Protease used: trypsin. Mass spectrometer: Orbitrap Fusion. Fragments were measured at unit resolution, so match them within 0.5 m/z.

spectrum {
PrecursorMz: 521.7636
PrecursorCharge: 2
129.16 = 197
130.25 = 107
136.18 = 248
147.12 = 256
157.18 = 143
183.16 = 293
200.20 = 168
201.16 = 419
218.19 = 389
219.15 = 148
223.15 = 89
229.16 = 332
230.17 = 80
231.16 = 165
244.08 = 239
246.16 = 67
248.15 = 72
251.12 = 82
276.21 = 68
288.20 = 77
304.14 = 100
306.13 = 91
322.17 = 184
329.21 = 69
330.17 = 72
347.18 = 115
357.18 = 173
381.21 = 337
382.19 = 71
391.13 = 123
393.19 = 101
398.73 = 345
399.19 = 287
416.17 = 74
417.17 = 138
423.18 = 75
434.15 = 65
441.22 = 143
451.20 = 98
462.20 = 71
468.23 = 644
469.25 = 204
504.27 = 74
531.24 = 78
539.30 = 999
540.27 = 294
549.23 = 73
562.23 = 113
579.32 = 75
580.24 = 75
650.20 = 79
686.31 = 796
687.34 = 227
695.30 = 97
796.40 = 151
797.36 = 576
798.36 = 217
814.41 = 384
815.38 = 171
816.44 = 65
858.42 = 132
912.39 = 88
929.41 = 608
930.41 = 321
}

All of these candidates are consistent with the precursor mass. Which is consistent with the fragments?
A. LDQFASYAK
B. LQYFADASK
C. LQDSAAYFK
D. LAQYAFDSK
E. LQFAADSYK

A, that is, LDQFASYAK. How many b and y ions does each candidate match? 11 for A, 3 for B, 4 for C, 4 for D and 3 for E.

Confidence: 99%
Peak identities: 129.16 (y1-H2O), 136.18 (imm. Y), 147.12 (y1), 200.20 (y2-H2O), 201.16 (a2), 218.19 (y2), 229.16 (b2), 329.21 (a3), 357.18 (b3), 381.21 (y3), 382.19 (y3 isotope), 451.20 (y4-NH3), 468.23 (y4), 469.25 (y4 isotope), 504.27 (b4), 539.30 (y5), 540.27 (y5 isotope), 686.31 (y6), 687.34 (y6 isotope), 796.40 (y7-H2O), 797.36 (y7-NH3 or a7), 814.41 (y7), 815.38 (y7 isotope), 912.39 (y8-NH3), 929.41 (y8), 930.41 (y8 isotope)